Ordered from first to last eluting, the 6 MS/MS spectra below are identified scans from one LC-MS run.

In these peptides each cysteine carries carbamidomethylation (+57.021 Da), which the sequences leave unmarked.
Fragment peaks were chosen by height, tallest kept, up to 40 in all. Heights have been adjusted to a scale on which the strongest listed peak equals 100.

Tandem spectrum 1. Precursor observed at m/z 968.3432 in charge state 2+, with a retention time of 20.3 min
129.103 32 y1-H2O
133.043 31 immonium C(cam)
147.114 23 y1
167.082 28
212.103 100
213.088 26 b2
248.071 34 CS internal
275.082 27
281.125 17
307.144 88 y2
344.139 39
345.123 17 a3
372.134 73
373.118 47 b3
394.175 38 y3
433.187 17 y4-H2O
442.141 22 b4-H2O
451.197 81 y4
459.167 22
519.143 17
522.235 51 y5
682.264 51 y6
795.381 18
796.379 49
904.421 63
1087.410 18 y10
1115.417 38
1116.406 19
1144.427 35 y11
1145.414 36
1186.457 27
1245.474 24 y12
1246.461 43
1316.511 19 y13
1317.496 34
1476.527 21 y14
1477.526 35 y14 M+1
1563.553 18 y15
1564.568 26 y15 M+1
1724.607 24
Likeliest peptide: PN[+0.9840]CSCATGGSCTCAGSCK, fairly high
Calculated monoisotopic mass: 1934.6685 Da
Precursor neutral mass: 1934.672 Da
Residues the ladder does not order: P1-N2, G9-T12

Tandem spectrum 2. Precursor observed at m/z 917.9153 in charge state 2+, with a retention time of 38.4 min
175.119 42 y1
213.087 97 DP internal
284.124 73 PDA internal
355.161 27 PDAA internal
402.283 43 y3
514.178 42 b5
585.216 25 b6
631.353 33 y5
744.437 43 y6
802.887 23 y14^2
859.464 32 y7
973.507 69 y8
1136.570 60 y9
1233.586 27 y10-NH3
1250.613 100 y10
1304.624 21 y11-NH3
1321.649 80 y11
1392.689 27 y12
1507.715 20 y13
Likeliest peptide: DDPDAANYNDINDVKR, high
Calculated monoisotopic mass: 1833.8129 Da
Precursor neutral mass: 1833.816 Da
Residues the ladder does not order: N12-D13, V14-K15

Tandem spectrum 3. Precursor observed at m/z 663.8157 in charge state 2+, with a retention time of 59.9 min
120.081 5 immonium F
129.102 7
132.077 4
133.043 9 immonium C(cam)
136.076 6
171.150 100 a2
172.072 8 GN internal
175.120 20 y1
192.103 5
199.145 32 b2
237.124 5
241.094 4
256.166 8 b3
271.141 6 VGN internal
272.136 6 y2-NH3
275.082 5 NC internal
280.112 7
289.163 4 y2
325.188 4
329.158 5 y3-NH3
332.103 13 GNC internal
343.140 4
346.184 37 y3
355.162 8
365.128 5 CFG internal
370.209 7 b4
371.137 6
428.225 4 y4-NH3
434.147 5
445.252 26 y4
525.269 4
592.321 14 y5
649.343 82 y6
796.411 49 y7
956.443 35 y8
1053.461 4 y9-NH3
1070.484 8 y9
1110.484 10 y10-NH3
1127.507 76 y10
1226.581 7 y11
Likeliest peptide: VVGNCFGFVGNR via the M+1 peak, fairly high
Calculated monoisotopic mass: 1324.6346 Da
Precursor neutral mass: 1325.617 Da (M+1 peak)
Residues the ladder does not order: none

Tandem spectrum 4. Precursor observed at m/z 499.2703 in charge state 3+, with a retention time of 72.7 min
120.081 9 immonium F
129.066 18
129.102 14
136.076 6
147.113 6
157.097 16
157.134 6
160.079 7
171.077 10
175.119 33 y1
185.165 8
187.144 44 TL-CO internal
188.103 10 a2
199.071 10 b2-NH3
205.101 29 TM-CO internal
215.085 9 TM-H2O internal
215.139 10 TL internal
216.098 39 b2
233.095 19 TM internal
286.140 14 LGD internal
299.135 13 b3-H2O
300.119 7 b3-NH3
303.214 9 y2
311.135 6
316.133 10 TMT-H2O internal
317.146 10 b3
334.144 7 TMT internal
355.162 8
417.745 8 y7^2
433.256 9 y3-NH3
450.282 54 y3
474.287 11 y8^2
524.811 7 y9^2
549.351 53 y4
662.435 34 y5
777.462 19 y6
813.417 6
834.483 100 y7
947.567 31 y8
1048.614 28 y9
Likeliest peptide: TNTMTLGDIVFKR, high
Calculated monoisotopic mass: 1494.7864 Da
Precursor neutral mass: 1494.789 Da
Residues the ladder does not order: T1-N2

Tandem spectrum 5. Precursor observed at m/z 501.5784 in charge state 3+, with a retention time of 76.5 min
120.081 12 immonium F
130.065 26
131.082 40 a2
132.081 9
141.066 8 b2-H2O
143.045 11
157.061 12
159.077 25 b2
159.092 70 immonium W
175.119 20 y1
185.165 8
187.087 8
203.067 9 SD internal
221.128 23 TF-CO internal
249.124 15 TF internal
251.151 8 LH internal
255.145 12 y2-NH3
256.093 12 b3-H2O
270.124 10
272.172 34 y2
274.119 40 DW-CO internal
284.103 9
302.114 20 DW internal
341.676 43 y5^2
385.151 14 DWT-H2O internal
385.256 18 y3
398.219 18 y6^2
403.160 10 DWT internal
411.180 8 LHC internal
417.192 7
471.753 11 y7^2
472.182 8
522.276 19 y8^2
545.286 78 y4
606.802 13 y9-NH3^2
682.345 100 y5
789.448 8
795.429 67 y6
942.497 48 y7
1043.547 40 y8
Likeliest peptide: ASDWTFLHCLPR, high
Calculated monoisotopic mass: 1501.7136 Da
Precursor neutral mass: 1501.713 Da
Residues the ladder does not order: A1-S2, D3-W4

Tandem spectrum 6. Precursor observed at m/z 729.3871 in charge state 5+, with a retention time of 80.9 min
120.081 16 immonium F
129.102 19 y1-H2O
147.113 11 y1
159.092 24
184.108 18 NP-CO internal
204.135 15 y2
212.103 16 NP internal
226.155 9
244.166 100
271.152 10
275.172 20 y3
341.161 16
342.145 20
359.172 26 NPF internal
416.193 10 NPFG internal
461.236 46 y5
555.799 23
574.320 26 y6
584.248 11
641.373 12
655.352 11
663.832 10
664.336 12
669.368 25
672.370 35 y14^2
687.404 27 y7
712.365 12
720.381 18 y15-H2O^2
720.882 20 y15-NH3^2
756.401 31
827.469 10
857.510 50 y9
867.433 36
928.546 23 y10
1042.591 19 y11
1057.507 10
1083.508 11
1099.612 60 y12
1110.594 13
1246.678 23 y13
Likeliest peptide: [+42.0106]-VALQGCMDKGKELSGLGSALKNPFGNAGLLLGEAGK, fairly high
Calculated monoisotopic mass: 3641.8909 Da
Precursor neutral mass: 3641.899 Da
Residues the ladder does not order: V1-N22, G28-L29, G32-E33

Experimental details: Sample: Homo sapiens. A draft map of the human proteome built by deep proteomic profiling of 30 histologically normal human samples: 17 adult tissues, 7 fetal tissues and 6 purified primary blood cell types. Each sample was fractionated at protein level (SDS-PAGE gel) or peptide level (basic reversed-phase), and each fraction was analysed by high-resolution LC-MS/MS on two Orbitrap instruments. The sample: clinical group: histologically normal; time: fetal; material: liver; extract: basic reversed-phase peptide fractionation; method: basic reversed-phase fractionation, LTQ Orbitrap Elite; fraction: 01. Dissociation method: HCD.